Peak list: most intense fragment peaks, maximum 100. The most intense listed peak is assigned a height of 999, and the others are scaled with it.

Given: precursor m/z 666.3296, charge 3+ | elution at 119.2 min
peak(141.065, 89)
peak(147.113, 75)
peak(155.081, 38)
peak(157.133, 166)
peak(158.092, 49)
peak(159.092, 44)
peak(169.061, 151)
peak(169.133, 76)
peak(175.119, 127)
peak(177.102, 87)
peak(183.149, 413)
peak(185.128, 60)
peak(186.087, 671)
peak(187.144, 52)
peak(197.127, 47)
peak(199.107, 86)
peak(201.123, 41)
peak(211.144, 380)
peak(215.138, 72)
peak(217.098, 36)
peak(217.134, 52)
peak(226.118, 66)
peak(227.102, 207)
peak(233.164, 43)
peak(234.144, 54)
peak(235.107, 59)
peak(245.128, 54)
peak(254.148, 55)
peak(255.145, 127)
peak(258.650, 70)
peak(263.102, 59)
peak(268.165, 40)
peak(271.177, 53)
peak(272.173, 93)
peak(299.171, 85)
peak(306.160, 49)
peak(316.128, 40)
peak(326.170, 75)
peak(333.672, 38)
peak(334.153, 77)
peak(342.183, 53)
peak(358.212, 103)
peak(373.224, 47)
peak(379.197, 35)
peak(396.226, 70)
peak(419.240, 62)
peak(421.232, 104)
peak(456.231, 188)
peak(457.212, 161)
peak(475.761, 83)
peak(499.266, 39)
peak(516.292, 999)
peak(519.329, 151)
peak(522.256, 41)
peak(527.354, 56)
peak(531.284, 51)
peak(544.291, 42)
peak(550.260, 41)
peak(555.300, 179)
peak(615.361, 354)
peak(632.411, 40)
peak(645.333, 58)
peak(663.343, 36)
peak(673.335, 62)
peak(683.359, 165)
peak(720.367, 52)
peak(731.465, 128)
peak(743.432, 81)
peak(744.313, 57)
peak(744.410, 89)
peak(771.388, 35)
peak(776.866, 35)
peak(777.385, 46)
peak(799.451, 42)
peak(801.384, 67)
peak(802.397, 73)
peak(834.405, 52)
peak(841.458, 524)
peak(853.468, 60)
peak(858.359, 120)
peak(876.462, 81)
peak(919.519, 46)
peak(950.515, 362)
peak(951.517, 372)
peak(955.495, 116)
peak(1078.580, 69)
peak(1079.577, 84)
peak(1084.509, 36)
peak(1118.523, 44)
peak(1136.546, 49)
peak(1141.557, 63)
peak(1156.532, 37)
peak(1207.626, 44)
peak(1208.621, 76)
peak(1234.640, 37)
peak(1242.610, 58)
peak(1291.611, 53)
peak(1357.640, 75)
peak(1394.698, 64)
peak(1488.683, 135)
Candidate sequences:
* ANIPIMDTGENPEVPFPR	99%
Molecular formula: C88H137N23O28S
Monoisotopic mass: 1995.9724 Da
Error: -2.7 ppm
Matched intensity: 42%
Backbone bonds with an ion: 15 of 17
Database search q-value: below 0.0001
Protein: V-type proton ATPase 116 kDa subunit a 1 (Atp6v0a1, Q9Z1G4)
Observed mass: 1995.967 Da
Order not shown by the fragments: A1-N2, G9-E10
Annotated peaks: y(4) = 516.292, b(2) = 186.087, y(7) = 841.458, y(5) = 615.361, PIMD internal = 457.212, b(2)-NH3 = 169.061, y(13) = 1488.683, y(2)-NH3 = 255.145, y(1) = 175.119, y(8) = 955.495, y(7)++ = 421.232, y(2) = 272.173, y(6) = 744.410, b(3) = 299.171, PEV internal = 326.170, y(12) = 1357.640, b(4) = 396.226, y(4)++ = 258.650, y(14)++ = 801.384, y(10) = 1141.557, y(3) = 419.240, y(11) = 1242.610, a(3) = 271.177, PIM internal = 342.183, a(2) = 158.092, y(4)-NH3 = 499.266, b(11) = 1156.532, b(4)-NH3 = 379.197
Probable co-eluting peptide: GSVPLFWEQPGLQVGSHR [z=3] - y(4) = 456.231, y(5) = 555.300, y(6) = 683.359, y(8) = 853.468, y(9) = 950.515, y(10) = 1078.580

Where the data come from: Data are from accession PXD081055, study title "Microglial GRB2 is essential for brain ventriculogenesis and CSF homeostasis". The sample comes from Mus musculus. Sample details: material: whole brain; genotype: wild type (Grb2 fl/fl control). Protein cleavage by trypsin. These are HCD spectra acquired on Q Exactive Plus.